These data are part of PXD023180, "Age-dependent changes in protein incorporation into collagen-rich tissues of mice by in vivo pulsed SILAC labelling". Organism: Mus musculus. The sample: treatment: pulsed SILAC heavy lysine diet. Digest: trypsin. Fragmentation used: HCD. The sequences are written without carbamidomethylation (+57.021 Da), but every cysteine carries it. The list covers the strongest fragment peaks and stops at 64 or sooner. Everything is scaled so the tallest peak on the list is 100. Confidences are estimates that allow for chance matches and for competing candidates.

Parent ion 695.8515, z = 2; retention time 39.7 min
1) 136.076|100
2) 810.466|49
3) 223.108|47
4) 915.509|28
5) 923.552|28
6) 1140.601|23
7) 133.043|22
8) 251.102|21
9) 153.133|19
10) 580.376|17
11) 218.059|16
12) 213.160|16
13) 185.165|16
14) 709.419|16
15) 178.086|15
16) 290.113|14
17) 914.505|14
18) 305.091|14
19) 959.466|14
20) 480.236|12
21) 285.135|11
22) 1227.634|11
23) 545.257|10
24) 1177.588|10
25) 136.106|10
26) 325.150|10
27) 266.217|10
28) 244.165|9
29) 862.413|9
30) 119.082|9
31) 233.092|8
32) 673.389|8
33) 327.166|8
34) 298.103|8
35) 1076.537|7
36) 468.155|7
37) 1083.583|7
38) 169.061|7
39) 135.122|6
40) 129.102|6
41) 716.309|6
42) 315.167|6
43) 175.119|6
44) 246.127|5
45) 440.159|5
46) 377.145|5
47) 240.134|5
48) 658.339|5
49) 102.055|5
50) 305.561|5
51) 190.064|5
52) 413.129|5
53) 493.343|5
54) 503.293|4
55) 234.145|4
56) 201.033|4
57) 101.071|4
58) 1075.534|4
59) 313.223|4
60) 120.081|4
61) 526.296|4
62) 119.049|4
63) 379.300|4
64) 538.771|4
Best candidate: YSGCLTESNLIK[Label:13C(6)] 0.99
Modified residues: a heavy SILAC label on K12
Chemical formula: C53[13C]6H97N15O21S
Mass error: -1.5 ppm
Explained intensity: 60%
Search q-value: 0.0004
Measured neutral mass: 1389.688 Da
Labelled peaks: [(102.055, "E immonium"), (133.043, "C(cam) immonium"), (135.122, "y(1)-H2O"), (136.076, "Y immonium"), (136.106, "y(1)-NH3"), (153.133, "y(1)"), (190.064, "GC-CO internal"), (218.059, "GC internal"), (223.108, "a(2)"), (233.092, "b(2)-H2O"), (251.102, "b(2)"), (266.217, "y(2)"), (290.113, "b(3)-H2O"), (305.091, "SGC internal"), (315.167, "SNL internal"), (379.300, "y(3)"), (440.159, "a(4)"), (468.155, "b(4)"), (493.343, "y(4)"), (580.376, "y(5)"), (709.419, "y(6)"), (810.466, "y(7)"), (923.552, "y(8)"), (1083.583, "y(9)"), (1140.601, "y(10)"), (1227.634, "y(11)")]